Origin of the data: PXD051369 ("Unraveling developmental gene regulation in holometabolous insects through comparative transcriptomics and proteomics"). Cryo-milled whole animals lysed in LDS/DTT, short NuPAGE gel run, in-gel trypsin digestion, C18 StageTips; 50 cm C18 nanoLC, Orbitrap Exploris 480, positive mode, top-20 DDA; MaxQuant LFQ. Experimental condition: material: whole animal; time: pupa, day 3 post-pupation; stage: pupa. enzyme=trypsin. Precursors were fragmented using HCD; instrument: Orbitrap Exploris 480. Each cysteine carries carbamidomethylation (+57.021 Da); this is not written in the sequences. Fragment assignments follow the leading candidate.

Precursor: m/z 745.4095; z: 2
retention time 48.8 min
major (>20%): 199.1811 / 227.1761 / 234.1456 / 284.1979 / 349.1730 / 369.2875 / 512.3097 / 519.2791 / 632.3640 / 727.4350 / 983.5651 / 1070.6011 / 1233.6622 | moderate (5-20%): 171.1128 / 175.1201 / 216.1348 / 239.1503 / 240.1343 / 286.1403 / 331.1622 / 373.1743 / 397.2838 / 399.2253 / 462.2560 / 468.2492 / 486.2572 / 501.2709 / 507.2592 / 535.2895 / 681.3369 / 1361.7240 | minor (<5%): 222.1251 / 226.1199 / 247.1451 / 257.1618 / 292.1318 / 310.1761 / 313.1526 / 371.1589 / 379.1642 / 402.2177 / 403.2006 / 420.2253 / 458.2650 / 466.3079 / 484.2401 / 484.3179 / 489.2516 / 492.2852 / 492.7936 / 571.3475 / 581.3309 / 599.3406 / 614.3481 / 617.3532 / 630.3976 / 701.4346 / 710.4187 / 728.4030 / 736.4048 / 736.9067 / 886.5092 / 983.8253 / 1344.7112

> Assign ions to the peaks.
175.12 y1, 239.15 b2-H2O, 240.13 b2-NH3, 257.16 b2, 379.16 int(QYS), 402.22 b3-H2O, 403.20 b3-NH3, 420.23 b3, 489.25 b4-H2O, 492.29 y9++, 507.26 b4, 630.40 y5, 701.43 y6, 736.40 parent-H2O++, 736.91 parent-NH3++, 886.51 y8, 983.57 y9, 1070.60 y10, 1233.66 y11, 1361.72 y12

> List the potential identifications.
KQYSPGQAQLTLR, 0.99

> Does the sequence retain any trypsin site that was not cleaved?
1: after K1.

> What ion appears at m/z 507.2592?
The peak at m/z 507.2592 is b4: the first 4 residues (KQYS), charge 1+.